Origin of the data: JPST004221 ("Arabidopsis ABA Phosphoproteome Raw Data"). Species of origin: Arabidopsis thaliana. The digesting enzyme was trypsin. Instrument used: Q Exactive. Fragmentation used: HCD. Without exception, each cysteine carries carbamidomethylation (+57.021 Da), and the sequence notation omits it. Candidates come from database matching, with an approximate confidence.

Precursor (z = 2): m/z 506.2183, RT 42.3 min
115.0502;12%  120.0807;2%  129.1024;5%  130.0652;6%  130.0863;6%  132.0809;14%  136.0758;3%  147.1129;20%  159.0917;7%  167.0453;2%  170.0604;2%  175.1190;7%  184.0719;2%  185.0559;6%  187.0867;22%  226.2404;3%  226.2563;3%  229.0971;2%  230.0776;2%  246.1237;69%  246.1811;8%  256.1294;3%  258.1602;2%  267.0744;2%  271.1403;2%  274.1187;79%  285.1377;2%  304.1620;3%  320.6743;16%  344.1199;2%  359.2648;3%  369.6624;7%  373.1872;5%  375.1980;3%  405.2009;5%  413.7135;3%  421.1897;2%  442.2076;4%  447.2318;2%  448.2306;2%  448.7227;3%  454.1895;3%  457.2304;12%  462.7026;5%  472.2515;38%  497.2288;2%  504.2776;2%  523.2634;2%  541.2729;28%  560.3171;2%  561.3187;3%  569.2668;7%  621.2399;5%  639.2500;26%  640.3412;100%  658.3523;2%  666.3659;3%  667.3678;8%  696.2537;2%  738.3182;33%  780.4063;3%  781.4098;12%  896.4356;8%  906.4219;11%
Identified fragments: 159.0917 [imm. W], 175.1190 [y1], 246.1237 [a2], 267.0744 [internal-VS(ph)], 271.1403 [y5-H3PO4^2+], 274.1187 [b2], 304.1620 [y2], 320.6743 [y6-H3PO4^2+], 369.6624 [y6^2+], 373.1872 [b3], 375.1980 [y3], 413.7135 [y7-H3PO4^2+], 442.2076 [b4-H3PO4], 454.1895 [y7-NH3^2+], 457.2304 [p-H3PO4^2+], 462.7026 [y7^2+], 472.2515 [y4], 541.2729 [y5-H3PO4], 621.2399 [y5-H2O], 639.2500 [y5], 640.3412 [y6-H3PO4], 738.3182 [y6]
Likeliest peptide: SWVS(ph)PAER [0.99]
Formula: C41H63N12O16P | Calculated mass: 1010.4223 Da | Intensity explained: 69% | Backbone bonds with an ion: 7 of 7 | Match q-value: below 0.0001 | Protein: Ultraviolet-B receptor UVR8 (UVR8, Q9FN03) | Location: 399-406 | Organism: Arabidopsis thaliana | Precursor neutral mass: 1010.422 Da | Order not shown by the fragments: none